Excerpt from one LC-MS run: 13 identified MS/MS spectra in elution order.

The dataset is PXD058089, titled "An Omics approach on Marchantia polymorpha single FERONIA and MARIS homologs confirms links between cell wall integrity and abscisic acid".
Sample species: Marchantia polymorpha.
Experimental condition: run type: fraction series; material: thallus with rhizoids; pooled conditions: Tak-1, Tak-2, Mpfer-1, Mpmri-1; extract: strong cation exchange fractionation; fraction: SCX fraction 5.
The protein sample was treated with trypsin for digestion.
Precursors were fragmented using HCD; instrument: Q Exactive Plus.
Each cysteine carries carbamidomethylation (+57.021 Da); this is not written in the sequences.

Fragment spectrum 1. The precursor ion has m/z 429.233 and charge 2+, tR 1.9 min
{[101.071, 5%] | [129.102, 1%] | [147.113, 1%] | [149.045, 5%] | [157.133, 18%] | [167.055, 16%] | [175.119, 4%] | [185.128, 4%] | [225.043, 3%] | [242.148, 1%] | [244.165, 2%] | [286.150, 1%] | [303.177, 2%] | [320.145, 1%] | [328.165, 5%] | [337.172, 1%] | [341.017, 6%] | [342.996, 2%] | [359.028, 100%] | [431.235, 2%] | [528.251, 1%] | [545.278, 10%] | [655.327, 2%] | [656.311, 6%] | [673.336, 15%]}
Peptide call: ALQNQQR, near certain
Modified residues: none | Protein's organism: Marchantia polymorpha | Stretches of unproven order: A1-L2
Matched peaks: 101.071 -> immonium Q, 157.133 -> a2, 175.119 -> y1, 185.128 -> b2, 286.150 -> y2-NH3, 303.177 -> y2, 337.172 -> y5^2+, 431.235 -> y3, 528.251 -> y4-NH3, 545.278 -> y4, 656.311 -> y5-NH3, 673.336 -> y5

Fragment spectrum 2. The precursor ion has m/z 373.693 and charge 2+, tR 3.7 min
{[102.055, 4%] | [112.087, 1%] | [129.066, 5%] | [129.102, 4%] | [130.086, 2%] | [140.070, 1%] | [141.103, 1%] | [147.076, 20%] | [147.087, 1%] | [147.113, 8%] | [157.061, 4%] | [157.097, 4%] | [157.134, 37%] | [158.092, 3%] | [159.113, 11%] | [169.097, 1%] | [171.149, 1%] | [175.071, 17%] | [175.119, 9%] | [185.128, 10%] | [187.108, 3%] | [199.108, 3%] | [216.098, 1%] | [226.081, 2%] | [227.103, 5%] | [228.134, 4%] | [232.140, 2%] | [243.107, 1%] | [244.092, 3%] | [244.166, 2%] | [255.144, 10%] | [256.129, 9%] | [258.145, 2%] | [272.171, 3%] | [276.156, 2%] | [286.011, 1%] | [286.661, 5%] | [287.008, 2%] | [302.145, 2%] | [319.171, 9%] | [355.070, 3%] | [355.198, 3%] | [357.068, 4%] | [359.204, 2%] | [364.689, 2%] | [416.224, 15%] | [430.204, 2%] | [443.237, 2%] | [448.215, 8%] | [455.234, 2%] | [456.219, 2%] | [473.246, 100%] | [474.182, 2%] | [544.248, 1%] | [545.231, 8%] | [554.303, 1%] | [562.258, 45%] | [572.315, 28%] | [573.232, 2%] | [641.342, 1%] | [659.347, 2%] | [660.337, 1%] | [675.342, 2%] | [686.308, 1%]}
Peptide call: SSVGGSPR, near certain
Modified residues: none | Stretches of unproven order: none
Matched peaks: 112.087 -> immonium R-NH3, 129.102 -> int(VG-CO), 147.076 -> a2, 157.061 -> b2-H2O, 157.097 -> int(VG), 158.092 -> y1-NH3, 159.113 -> int(SV-CO), 169.097 -> int(SV-H2O), 175.071 -> b2, 175.119 -> y1, 187.108 -> int(SV), 255.144 -> y2-NH3, 256.129 -> b3-H2O, 272.171 -> y2, 286.661 -> y6^2+, 359.204 -> y3, 364.689 -> parent-H2O^2+, 416.224 -> y4, 455.234 -> y5-H2O, 456.219 -> y5-NH3, 473.246 -> y5, 554.303 -> y6-H2O, 572.315 -> y6, 641.342 -> y7-H2O, 659.347 -> y7

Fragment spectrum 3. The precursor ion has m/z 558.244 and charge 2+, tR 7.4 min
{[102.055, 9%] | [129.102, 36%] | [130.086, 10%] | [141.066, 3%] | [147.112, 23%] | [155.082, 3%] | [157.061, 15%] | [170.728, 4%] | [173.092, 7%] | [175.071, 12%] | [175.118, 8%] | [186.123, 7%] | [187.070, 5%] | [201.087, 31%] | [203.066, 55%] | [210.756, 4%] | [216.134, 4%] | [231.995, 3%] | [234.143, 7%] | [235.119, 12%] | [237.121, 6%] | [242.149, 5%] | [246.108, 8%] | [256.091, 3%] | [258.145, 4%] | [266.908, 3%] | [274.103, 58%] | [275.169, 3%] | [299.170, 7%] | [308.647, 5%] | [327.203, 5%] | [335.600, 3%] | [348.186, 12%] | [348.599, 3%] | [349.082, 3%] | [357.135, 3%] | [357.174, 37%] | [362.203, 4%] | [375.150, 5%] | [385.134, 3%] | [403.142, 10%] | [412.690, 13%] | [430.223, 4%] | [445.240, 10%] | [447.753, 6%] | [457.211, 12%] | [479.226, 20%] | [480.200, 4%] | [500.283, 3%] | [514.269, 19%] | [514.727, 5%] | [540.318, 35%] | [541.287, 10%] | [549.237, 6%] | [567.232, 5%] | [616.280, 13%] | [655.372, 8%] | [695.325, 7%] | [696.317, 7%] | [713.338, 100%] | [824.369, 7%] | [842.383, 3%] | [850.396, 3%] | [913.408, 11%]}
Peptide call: SDAEPHMNSK, near certain
Modified residues: none | Stretches of unproven order: none
Matched peaks: 102.055 -> immonium E, 129.102 -> y1-H2O, 130.086 -> y1-NH3, 147.112 -> y1, 173.092 -> int(AE-CO), 175.071 -> a2, 187.070 -> int(DA), 201.087 -> int(AE), 203.066 -> b2, 216.134 -> y2-H2O, 234.143 -> y2, 235.119 -> int(PH), 246.108 -> a3, 256.091 -> b3-H2O, 274.103 -> b3, 308.647 -> y5^2+, 348.186 -> y3, 357.174 -> y6^2+, 375.150 -> a4, 385.134 -> b4-H2O, 403.142 -> b4, 412.690 -> y7-H2O^2+, 457.211 -> y8^2+, 479.226 -> y4, 480.200 -> int(PHMN), 514.727 -> y9^2+, 549.237 -> parent-H2O^2+, 567.232 -> int(PHMNS), 616.280 -> y5, 695.325 -> y6-H2O, 696.317 -> y6-NH3, 713.338 -> y6, 824.369 -> y7-H2O, 842.383 -> y7, 913.408 -> y8

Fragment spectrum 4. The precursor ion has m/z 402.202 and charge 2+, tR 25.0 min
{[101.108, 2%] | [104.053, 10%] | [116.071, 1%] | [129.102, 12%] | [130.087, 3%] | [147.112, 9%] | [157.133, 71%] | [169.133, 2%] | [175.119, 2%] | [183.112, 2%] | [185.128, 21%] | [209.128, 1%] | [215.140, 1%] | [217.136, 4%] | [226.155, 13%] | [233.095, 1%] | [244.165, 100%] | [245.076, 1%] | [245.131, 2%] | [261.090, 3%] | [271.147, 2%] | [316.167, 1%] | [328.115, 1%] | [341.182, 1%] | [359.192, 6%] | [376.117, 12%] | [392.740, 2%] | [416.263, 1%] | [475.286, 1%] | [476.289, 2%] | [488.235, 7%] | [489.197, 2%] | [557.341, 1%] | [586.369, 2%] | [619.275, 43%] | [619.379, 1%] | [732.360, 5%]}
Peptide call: ALMEDPK, near certain
Modified residues: none | Protein's organism: Marchantia polymorpha | Stretches of unproven order: none
Matched peaks: 101.108 -> immonium K, 104.053 -> immonium M, 129.102 -> y1-H2O, 130.087 -> y1-NH3, 147.112 -> y1, 157.133 -> a2, 185.128 -> b2, 217.136 -> int(LM-CO), 226.155 -> y2-H2O, 233.095 -> int(ME-CO), 244.165 -> y2, 245.076 -> int(ED), 245.131 -> int(LM), 261.090 -> int(ME), 316.167 -> b3, 341.182 -> y3-H2O, 359.192 -> y3, 376.117 -> int(MED), 488.235 -> y4, 489.197 -> int(LMED), 619.275 -> y5, 732.360 -> y6

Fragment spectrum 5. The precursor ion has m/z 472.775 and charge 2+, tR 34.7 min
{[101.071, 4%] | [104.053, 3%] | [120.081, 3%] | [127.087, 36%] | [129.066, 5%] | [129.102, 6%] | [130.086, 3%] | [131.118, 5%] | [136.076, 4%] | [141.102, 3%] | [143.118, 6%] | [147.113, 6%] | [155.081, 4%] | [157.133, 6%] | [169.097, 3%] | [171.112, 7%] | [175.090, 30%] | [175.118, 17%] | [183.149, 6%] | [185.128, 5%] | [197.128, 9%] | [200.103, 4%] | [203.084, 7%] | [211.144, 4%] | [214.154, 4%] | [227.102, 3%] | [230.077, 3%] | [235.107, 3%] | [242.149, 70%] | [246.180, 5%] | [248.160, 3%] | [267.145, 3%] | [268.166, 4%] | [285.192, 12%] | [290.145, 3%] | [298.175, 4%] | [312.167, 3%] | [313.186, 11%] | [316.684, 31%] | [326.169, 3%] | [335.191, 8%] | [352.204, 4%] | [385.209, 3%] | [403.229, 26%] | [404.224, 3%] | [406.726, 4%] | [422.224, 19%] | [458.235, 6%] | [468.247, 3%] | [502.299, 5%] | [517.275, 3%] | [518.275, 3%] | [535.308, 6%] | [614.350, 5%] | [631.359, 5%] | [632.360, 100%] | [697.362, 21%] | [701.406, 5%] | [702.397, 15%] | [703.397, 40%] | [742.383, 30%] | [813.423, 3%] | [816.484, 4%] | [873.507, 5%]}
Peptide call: AGLAPISSTK, near certain
Modified residues: none | Protein's organism: Marchantia polymorpha | Stretches of unproven order: none
Matched peaks: 101.071 -> a2, 129.066 -> b2, 129.102 -> y1-H2O, 130.086 -> y1-NH3, 141.102 -> int(AP-CO), 143.118 -> int(GL-CO), 147.113 -> y1, 157.133 -> int(LA-CO), 169.097 -> int(AP), 171.112 -> int(GL), 183.149 -> int(PI-CO), 185.128 -> int(LA), 211.144 -> int(PI), 214.154 -> a3, 242.149 -> b3, 248.160 -> y2, 285.192 -> a4, 298.175 -> int(PIS), 313.186 -> b4, 316.684 -> y6^2+, 335.191 -> y3, 352.204 -> y7^2+, 385.209 -> int(PISS), 422.224 -> y4, 535.308 -> y5, 614.350 -> y6-H2O, 632.360 -> y6, 703.397 -> y7, 816.484 -> y8, 873.507 -> y9

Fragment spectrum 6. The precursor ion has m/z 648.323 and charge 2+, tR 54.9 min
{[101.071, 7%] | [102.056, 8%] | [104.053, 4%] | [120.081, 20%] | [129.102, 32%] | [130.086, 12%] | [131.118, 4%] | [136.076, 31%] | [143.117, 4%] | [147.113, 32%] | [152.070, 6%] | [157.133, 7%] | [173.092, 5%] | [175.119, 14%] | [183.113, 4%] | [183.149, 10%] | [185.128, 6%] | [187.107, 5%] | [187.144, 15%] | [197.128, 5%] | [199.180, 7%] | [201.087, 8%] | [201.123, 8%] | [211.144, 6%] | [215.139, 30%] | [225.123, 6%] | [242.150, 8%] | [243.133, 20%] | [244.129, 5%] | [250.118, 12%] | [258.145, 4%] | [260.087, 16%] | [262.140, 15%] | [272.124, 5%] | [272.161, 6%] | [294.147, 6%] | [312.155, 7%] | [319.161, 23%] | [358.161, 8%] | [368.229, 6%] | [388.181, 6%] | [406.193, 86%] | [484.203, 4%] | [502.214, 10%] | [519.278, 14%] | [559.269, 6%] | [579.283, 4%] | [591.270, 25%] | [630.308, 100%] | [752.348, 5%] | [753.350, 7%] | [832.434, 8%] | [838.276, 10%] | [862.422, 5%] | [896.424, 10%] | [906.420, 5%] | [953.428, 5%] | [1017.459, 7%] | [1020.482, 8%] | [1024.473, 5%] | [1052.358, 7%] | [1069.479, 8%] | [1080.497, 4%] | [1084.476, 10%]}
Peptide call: TGIQGM[Oxidation]LGDIM[Oxidation]K, very likely
Modified residues: oxidation on M6 and oxidation on M11 | Stretches of unproven order: T1-I3, G5-L7, G8-I10
Matched peaks: 101.071 -> immonium Q, 104.053 -> immonium M, 129.102 -> y1-H2O, 130.086 -> y1-NH3, 147.113 -> y1, 272.161 -> b3, 294.147 -> y2, 579.283 -> y5, 896.424 -> y8, 1024.473 -> y9

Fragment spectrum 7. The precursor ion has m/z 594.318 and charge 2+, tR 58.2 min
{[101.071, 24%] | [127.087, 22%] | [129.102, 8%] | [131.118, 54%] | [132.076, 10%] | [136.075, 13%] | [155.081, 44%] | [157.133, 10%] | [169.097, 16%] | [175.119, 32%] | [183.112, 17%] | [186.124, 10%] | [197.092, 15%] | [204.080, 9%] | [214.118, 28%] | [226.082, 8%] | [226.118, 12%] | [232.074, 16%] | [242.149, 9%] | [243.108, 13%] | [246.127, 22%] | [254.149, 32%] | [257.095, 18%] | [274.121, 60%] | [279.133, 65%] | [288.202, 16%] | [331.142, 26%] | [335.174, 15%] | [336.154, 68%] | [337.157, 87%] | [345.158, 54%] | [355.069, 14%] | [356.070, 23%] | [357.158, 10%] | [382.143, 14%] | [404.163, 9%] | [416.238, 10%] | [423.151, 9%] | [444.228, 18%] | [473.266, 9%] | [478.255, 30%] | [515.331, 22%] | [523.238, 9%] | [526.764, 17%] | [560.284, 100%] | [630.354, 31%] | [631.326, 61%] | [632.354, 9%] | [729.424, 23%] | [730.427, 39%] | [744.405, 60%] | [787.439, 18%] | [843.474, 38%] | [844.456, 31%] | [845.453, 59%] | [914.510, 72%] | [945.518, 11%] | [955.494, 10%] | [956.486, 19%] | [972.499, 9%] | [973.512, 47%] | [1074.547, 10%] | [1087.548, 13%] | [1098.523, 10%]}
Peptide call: ICAVIAPQMGK, near certain
Modified residues: only the fixed ones | Stretches of unproven order: P7-Q8, M9-K11
Matched peaks: 101.071 -> immonium Q, 129.102 -> y1-H2O, 186.124 -> y2-H2O, 246.127 -> a2, 274.121 -> b2, 331.142 -> int(CAV), 335.174 -> y3, 345.158 -> b3, 357.158 -> int(PQM), 444.228 -> b4, 560.284 -> y5, 631.326 -> y6, 744.405 -> y7, 843.474 -> y8, 914.510 -> y9, 1074.547 -> y10
Another precursor seems to contribute: VNQDVDNLLR (2+, m/z 593.31): 175.119 -> y1, 214.118 -> b2, 288.202 -> y2, 515.331 -> y4, 630.354 -> y5, 729.424 -> y6, 844.456 -> y7

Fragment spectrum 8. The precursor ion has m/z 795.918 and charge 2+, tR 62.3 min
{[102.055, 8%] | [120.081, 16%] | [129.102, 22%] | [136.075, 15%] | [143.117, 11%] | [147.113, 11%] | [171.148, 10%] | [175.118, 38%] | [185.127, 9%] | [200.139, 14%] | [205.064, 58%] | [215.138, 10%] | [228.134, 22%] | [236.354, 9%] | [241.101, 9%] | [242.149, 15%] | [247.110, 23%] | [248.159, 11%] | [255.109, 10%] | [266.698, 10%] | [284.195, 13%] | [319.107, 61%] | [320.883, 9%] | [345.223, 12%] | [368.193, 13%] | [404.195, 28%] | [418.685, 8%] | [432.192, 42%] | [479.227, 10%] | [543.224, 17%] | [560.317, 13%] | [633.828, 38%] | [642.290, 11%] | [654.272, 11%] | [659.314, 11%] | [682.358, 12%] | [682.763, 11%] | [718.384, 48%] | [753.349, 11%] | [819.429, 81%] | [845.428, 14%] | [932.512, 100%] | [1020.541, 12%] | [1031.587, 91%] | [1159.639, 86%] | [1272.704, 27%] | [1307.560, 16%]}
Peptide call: M[Oxidation]GNIQVLTGTSGQIR, near certain
Modified residues: oxidation on M1 | Stretches of unproven order: M1-G2, G9-T10, S11-I14
Matched peaks: 175.118 -> y1, 200.139 -> int(NI-CO), 205.064 -> b2, 215.138 -> int(LT), 228.134 -> int(NI), 242.149 -> int(IQ), 255.109 -> b3-CH4SO, 319.107 -> b3, 368.193 -> b4-CH4SO, 404.195 -> a4, 432.192 -> b4, 543.224 -> b5-NH3, 560.317 -> y5, 642.290 -> b6-NH3, 659.314 -> b6, 718.384 -> y7, 819.429 -> y8, 932.512 -> y9, 1031.587 -> y10, 1159.639 -> y11

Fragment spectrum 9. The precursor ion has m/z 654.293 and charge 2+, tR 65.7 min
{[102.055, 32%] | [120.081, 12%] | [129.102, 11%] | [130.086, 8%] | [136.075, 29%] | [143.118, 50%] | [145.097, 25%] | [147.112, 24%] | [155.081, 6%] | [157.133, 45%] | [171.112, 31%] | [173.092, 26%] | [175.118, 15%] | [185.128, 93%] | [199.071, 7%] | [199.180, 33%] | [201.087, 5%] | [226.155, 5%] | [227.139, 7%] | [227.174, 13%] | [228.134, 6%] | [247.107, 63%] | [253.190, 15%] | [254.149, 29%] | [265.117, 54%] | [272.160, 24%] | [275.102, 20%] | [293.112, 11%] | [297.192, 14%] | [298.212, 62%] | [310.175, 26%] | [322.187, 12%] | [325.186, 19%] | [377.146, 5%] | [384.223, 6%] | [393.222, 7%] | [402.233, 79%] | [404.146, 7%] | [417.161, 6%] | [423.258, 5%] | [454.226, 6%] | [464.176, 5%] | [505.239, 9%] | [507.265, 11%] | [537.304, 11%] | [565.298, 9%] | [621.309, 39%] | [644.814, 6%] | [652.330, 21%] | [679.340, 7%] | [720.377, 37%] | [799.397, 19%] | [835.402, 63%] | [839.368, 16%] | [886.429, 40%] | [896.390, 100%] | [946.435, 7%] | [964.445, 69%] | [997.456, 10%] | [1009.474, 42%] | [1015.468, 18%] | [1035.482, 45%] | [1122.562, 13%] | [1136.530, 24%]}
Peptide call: EYESFDNIYK, near certain
Modified residues: none | Stretches of unproven order: E1-Y2
Matched peaks: 102.055 -> a1, 120.081 -> immonium F, 129.102 -> y1-H2O, 130.086 -> y1-NH3, 136.075 -> immonium Y, 147.112 -> y1, 265.117 -> a2, 275.102 -> b2-H2O, 293.112 -> b2, 310.175 -> y2, 377.146 -> int(FDN), 404.146 -> b3-H2O, 423.258 -> y3, 464.176 -> int(SFDN), 537.304 -> y4, 652.330 -> y5, 799.397 -> y6, 886.429 -> y7, 997.456 -> y8-H2O, 1015.468 -> y8
Another precursor seems to contribute: GLTAEDVNNAFR (2+, m/z 653.82): 171.112 -> b2, 175.118 -> y1, 272.160 -> b3, 322.187 -> y2, 393.222 -> y3, 507.265 -> y4, 621.309 -> y5, 720.377 -> y6, 835.402 -> y7, 964.445 -> y8, 1035.482 -> y9, 1136.530 -> y10

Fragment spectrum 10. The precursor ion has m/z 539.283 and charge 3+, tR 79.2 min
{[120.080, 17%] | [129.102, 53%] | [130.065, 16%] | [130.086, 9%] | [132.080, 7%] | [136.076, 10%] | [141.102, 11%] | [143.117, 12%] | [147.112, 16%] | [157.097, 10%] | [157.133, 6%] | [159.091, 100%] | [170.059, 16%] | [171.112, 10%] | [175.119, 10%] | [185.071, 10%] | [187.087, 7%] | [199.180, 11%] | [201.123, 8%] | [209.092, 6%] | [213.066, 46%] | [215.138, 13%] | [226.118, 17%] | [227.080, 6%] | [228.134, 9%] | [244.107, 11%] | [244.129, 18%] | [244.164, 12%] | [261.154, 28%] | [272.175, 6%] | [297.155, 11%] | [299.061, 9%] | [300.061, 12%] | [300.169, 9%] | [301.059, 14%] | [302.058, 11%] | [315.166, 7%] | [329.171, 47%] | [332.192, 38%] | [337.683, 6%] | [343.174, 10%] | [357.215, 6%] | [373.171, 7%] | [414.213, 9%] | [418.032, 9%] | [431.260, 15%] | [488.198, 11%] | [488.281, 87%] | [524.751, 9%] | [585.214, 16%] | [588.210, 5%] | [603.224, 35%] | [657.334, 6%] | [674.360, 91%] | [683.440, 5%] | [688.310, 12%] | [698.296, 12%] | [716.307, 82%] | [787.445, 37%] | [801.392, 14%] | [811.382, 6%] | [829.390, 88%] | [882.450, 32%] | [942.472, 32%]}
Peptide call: KDEDDILIWGVANK, near certain
Modified residues: none | Protein's organism: Marchantia polymorpha | Stretches of unproven order: K1-D2
Matched peaks: 129.102 -> y1-H2O, 130.086 -> y1-NH3, 143.117 -> int(VA-CO), 147.112 -> y1, 157.097 -> int(GV), 159.091 -> immonium W, 171.112 -> int(VA), 187.087 -> b3^2+, 226.118 -> b2-H2O, 228.134 -> int(GVA), 244.107 -> int(WG), 244.129 -> b2, 261.154 -> y2, 272.175 -> int(IW-CO), 300.169 -> int(IW), 315.166 -> y3-NH3, 329.171 -> y6-NH3^2+, 332.192 -> y3, 337.683 -> y6^2+, 343.174 -> int(WGV), 373.171 -> b3, 414.213 -> int(WGVA), 431.260 -> y4, 488.198 -> b4, 488.281 -> y5, 585.214 -> b5-H2O, 603.224 -> b5, 657.334 -> y6-NH3, 674.360 -> y6, 688.310 -> a6, 698.296 -> b6-H2O, 716.307 -> b6, 787.445 -> y7, 801.392 -> a7, 811.382 -> b7-H2O, 829.390 -> b7, 942.472 -> b8

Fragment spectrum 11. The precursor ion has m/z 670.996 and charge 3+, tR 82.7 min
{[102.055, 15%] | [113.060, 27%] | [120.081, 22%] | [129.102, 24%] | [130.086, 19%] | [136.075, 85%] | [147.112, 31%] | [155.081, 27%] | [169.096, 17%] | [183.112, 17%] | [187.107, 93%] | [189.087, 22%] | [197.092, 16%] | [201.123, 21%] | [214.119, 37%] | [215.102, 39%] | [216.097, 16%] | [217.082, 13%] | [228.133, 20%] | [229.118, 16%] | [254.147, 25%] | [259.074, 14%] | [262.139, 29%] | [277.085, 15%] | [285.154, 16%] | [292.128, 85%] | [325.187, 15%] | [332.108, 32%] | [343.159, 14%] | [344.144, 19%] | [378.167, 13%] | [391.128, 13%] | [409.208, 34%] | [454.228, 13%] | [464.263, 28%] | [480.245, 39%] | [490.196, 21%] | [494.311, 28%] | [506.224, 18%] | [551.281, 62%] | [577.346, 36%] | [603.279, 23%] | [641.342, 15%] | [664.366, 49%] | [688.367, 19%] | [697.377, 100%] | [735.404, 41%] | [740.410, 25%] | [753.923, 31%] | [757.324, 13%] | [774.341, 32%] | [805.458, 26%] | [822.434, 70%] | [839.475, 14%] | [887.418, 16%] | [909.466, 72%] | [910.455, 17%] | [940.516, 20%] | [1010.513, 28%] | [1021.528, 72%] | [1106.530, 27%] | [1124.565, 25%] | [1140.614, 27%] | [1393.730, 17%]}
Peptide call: VNEM[Oxidation]LGNINTSSALAAFDK, near certain
Modified residues: oxidation on M4 | Stretches of unproven order: V1-N2, G6-N7
Matched peaks: 102.055 -> immonium E, 120.081 -> immonium F, 129.102 -> y1-H2O, 130.086 -> y1-NH3, 147.112 -> y1, 197.092 -> b2-NH3, 214.119 -> b2, 262.139 -> y2, 285.154 -> int(LGN), 343.159 -> b3, 391.128 -> int(NEM[Oxidation]), 409.208 -> y3, 480.245 -> y4, 490.196 -> b4, 551.281 -> y5, 603.279 -> b5, 664.366 -> y6, 735.404 -> y7, 757.324 -> b7-NH3, 774.341 -> b7, 822.434 -> y8, 909.466 -> y9, 1010.513 -> y10, 1124.565 -> y11

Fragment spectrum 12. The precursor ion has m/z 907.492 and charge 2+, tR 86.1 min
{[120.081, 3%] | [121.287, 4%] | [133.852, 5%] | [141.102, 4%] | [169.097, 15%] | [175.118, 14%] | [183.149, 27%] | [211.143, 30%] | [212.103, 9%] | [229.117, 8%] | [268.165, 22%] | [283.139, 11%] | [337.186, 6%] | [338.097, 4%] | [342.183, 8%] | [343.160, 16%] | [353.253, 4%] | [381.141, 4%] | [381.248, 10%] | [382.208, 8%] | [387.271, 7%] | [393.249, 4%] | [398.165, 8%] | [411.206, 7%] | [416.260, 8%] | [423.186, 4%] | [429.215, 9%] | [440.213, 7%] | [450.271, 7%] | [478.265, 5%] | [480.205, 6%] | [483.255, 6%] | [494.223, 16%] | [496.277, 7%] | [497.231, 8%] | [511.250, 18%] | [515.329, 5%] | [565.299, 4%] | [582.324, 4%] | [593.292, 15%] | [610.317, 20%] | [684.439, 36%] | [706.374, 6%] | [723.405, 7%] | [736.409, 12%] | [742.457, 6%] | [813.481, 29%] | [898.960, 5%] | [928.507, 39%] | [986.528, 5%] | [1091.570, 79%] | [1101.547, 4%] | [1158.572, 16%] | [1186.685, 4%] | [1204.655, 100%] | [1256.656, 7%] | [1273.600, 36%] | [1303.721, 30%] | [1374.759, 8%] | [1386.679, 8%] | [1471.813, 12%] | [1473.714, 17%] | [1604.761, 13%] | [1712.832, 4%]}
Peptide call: LDNPAVLYDEPSILVR, near certain
Modified residues: none | Protein's organism: Marchantia polymorpha | Stretches of unproven order: L1-D2, P11-I13, L14-V15
Matched peaks: 141.102 -> int(PA-CO), 169.097 -> int(PA), 175.118 -> y1, 212.103 -> int(NP), 229.117 -> b2, 268.165 -> int(PAV), 283.139 -> int(NPA), 343.160 -> b3, 381.248 -> int(PAVL), 382.208 -> int(NPAV), 387.271 -> y3, 398.165 -> int(DNPA), 423.186 -> b4-NH3, 440.213 -> b4, 483.255 -> a5, 494.223 -> b5-NH3, 511.250 -> b5, 582.324 -> a6, 593.292 -> b6-NH3, 610.317 -> b6, 684.439 -> y6, 706.374 -> b7-NH3, 723.405 -> b7, 736.409 -> y13^2+, 813.481 -> y7, 928.507 -> y8, 1091.570 -> y9, 1204.655 -> y10, 1303.721 -> y11, 1374.759 -> y12, 1471.813 -> y13

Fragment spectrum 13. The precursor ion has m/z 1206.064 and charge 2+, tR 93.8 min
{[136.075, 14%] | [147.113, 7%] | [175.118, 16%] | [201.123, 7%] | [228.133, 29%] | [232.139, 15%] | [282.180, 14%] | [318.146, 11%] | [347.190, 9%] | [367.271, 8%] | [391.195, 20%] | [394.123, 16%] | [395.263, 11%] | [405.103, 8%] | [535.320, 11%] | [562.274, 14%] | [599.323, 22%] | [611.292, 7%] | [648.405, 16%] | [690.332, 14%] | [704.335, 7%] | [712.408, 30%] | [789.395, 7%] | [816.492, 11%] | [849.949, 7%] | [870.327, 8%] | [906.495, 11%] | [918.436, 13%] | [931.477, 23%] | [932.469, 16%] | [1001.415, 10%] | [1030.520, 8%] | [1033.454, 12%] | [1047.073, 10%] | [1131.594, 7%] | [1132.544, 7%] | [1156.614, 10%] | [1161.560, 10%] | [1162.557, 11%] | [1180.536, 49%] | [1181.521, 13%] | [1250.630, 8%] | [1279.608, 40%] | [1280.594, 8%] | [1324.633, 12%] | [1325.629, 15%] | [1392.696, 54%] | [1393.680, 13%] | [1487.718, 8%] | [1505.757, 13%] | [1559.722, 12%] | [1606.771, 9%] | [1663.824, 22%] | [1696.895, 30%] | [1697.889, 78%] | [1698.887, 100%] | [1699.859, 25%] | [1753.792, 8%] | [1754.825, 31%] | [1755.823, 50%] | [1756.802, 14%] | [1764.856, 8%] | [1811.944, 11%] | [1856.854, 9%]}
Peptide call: ELCDETGTILVFDEVQCGLGR, near certain
Modified residues: only the fixed ones | Protein's organism: Marchantia polymorpha | Stretches of unproven order: E1-E5, G7-T8, C17-L19
Matched peaks: 175.118 -> y1, 228.133 -> int(GLG), 232.139 -> y2, 405.103 -> int(CDE), 562.274 -> y5, 690.332 -> y6, 789.395 -> y7, 918.436 -> y8, 1001.415 -> b9-H2O, 1033.454 -> y9, 1132.544 -> y20-H2O^2+, 1180.536 -> y10, 1279.608 -> y11, 1392.696 -> y12, 1505.757 -> y13, 1663.824 -> y15, 1764.856 -> y16